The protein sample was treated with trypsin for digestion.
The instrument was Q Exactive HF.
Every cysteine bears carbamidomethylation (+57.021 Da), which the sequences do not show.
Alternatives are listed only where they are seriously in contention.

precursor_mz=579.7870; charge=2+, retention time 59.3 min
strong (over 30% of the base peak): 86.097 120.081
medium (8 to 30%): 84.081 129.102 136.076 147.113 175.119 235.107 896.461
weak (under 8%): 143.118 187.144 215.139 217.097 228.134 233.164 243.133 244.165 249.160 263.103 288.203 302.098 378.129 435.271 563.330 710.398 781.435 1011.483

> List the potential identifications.
* FDDAFQFIR, 90%

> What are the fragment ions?
86.097 immonium L/I, 120.081 immonium F, 175.119 y1, 235.107 a2, 263.103 b2, 288.203 y2, 302.098 DDA internal, 378.129 b3, 435.271 y3, 563.330 y4, 710.398 y5, 781.435 y6, 896.461 y7, 1011.483 y8

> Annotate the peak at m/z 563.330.
m/z 563.330 is identified as y4, representing the last 4 residues (QFIR), charge 1+.

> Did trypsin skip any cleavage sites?
It has none.

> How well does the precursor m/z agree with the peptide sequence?
Error +7.7 ppm vs. calculated m/z 579.7826.

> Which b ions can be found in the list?
b2 and b3.